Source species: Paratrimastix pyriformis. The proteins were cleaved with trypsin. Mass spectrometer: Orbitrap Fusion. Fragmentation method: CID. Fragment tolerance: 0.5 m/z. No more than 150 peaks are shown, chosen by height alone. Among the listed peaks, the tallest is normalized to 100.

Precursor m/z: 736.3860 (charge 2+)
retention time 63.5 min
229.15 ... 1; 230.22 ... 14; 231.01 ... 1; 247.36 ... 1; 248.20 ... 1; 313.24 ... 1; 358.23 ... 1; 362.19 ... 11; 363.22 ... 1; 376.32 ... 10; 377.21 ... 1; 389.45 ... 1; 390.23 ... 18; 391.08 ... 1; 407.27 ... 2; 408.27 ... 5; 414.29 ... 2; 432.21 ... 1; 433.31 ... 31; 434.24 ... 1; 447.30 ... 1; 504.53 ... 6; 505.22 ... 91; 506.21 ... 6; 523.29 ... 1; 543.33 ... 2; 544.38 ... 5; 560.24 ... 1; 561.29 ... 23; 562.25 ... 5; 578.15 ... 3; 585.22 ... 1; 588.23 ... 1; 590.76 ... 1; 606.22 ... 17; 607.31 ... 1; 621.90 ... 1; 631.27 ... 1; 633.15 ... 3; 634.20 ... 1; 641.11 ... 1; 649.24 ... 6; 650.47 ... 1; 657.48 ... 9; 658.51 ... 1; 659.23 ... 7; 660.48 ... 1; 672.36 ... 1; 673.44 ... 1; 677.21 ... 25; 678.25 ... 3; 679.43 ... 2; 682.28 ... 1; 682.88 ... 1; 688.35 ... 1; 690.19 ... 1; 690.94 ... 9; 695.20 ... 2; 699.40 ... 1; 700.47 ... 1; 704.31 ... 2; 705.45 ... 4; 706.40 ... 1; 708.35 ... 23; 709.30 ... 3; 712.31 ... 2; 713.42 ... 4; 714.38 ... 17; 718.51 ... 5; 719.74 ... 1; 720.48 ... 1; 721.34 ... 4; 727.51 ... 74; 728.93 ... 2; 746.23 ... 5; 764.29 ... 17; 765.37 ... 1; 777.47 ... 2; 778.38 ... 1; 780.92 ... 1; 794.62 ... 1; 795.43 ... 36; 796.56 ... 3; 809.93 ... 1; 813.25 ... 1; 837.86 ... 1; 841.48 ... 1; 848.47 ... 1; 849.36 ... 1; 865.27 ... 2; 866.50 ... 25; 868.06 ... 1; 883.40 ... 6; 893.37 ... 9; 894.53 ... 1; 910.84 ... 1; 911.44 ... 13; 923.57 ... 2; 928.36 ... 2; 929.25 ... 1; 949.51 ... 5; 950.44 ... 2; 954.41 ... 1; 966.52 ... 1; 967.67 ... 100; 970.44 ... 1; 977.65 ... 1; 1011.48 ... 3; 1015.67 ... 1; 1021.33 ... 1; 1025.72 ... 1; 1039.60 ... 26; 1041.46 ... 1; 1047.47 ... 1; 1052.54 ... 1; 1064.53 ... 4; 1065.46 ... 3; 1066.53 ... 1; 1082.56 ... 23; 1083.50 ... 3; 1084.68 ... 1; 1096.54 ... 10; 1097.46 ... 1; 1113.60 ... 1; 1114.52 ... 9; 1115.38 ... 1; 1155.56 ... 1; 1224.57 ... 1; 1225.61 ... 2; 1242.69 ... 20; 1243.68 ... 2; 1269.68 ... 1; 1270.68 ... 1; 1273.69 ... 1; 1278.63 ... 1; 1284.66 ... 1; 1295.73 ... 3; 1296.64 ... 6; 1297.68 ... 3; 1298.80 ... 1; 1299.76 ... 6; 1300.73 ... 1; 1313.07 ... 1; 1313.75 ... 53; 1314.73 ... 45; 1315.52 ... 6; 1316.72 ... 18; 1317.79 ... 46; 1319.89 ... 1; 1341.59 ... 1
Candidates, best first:
1) [+229.1629]-C[+57.0215]DTASFQGK[+229.1629] [firm]
Elemental formula: C57[13C]8H104N14[15N]2O20S
Intensity explained: 62%
Bonds covered: 8 of 8
Protein match: Kinesin-like protein (PAPYR_8701, A0ABQ8UFJ9)
Species: Paratrimastix pyriformis
Assigned peaks: 967.67 = y7; 505.22 = b2; 727.51 = parent-H2O^2; 795.43 = y5; 433.31 = y2; 1039.60 = b7; 866.50 = y6; 677.21 = b4; 1082.56 = y8; 708.35 = y4; 561.29 = y3; 390.23 = b1; 606.22 = b3; 764.29 = b5; 911.44 = b6; 362.19 = a1; 376.32 = y1; 1096.54 = b8; 893.37 = b6-H2O; 659.23 = b4-H2O; 506.21 = b2 iso1; 883.40 = a6; 544.38 = y3-NH3; 562.25 = y3 iso1; 949.51 = y7-H2O; 1064.53 = y8-H2O; 1083.50 = y8 iso1; 709.30 = y4 iso1; 678.25 = b4 iso1; 1011.48 = a7; 796.56 = y5 iso1; 777.47 = y5-H2O; 543.33 = y3-H2O; 1097.46 = b8 iso1; 765.37 = b5 iso1; 434.24 = y2 iso1; 607.31 = b3 iso1; 391.08 = b1 iso1; 377.21 = y1 iso1; 894.53 = b6-H2O iso1; 778.38 = y5-H2O iso1